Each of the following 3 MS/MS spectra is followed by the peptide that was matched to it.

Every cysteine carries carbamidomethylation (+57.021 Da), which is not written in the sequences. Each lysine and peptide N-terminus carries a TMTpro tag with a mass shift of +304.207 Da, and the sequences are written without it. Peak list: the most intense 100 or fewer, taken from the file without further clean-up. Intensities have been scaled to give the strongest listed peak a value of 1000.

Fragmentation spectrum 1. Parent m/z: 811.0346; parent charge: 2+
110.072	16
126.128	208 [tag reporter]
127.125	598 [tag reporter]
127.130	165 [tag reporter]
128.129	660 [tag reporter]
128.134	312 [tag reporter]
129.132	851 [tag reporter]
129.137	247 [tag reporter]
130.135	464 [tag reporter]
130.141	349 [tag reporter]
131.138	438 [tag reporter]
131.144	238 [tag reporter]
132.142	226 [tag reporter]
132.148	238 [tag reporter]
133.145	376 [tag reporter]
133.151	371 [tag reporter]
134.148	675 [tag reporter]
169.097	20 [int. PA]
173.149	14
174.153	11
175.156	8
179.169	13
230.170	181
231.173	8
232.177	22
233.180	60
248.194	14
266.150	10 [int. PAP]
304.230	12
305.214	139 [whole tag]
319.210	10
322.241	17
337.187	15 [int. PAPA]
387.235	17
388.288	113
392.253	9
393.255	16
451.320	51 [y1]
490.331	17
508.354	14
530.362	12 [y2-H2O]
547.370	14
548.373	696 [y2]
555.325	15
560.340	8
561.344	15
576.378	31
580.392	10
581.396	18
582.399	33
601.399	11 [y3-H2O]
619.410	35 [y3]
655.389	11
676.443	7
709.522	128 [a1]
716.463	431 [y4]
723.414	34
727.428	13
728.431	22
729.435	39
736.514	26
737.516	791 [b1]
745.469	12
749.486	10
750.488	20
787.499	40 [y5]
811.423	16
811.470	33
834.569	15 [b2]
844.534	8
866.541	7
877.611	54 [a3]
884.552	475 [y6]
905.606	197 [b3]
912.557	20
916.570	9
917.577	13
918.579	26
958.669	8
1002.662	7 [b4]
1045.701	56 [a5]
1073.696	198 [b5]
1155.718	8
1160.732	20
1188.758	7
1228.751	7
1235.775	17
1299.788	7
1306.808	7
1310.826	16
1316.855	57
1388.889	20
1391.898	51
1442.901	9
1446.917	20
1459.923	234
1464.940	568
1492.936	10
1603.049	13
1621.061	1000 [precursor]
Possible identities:
* KPAPAPK	99%
PTMs: only the fixed ones
Monoisotopic mass: 1620.0544 Da
Matched intensity: 84%
Neutral mass: 1620.055 Da
Order not fixed by the main ion series: none

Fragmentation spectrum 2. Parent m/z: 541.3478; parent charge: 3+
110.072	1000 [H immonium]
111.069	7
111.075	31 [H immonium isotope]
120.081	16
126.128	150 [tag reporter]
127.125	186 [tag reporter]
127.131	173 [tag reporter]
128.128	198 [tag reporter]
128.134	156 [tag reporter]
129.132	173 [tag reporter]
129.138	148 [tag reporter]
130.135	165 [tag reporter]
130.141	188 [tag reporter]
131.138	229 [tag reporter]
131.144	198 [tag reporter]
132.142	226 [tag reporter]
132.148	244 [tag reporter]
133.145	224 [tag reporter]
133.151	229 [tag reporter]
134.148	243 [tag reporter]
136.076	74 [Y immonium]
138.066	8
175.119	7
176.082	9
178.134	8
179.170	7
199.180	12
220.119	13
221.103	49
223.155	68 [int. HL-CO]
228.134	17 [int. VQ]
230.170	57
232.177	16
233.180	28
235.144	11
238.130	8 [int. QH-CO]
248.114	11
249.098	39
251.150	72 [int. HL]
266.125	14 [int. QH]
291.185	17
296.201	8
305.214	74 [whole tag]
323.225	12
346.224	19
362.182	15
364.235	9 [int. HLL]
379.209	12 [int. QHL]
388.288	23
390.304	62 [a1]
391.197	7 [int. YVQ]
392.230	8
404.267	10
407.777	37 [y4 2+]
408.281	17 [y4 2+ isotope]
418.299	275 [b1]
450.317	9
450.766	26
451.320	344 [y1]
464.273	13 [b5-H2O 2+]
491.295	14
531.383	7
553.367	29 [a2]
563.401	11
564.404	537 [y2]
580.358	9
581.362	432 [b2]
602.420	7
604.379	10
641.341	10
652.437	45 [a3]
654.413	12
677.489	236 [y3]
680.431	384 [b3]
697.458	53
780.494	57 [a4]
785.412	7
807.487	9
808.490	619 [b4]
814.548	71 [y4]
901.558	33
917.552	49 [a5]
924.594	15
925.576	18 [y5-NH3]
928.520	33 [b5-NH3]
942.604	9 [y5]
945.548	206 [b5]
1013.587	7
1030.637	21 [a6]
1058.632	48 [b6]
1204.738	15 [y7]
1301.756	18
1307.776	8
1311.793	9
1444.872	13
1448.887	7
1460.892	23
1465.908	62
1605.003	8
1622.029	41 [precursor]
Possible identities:
* IYVQHLLK	99%
PTMs: only the fixed ones
Monoisotopic mass: 1621.0212 Da
Matched intensity: 91%
Neutral mass: 1621.022 Da
Order not fixed by the main ion series: none

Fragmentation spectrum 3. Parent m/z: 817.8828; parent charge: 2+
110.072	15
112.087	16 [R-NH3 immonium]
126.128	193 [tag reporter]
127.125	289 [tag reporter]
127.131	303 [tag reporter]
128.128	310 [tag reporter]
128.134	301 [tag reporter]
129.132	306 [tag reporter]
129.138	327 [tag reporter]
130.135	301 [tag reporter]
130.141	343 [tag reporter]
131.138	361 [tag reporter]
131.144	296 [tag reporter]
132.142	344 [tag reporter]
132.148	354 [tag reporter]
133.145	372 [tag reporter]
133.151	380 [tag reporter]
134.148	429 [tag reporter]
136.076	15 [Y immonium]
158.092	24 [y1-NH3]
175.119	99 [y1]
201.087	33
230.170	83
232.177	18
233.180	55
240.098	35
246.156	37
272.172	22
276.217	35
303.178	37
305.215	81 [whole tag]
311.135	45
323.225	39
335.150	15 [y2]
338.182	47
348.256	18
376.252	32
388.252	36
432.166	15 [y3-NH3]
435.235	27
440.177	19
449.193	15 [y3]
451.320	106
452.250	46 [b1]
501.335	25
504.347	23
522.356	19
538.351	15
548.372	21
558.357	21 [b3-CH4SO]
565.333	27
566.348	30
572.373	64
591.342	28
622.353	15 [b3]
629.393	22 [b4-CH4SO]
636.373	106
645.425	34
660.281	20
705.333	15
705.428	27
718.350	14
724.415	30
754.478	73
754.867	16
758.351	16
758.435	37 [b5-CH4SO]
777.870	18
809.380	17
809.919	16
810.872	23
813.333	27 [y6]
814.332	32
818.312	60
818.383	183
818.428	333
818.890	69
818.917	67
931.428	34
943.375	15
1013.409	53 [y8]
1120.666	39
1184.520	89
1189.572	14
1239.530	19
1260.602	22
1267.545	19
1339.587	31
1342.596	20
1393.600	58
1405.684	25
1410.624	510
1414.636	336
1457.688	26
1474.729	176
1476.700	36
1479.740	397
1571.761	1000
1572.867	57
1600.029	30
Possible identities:
* M[Oxidation]GIAEYNSNCR	90%
PTMs: oxidation on M1
Monoisotopic mass: 1633.7513 Da
Matched intensity: 53%
Neutral mass: 1633.751 Da
Order not fixed by the main ion series: G2-I3, A4-E5, Y6-S8

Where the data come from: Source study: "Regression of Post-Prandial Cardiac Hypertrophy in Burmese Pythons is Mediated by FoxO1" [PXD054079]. The sample analysed here came from Python bivittatus. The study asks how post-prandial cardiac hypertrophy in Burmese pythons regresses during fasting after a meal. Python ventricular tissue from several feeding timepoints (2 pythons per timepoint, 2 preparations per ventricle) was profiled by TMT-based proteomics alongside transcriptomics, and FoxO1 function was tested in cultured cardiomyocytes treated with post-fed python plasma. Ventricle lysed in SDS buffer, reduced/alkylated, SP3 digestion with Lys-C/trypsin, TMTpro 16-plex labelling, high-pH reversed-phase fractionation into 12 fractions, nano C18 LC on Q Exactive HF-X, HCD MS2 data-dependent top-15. Proteins were subjected to digestion with trypsin. Instrument for these spectra: Q Exactive HF-X. These are deconvoluted peaks, so an ion of higher charge, the precursor included, can appear at its 1+ m/z.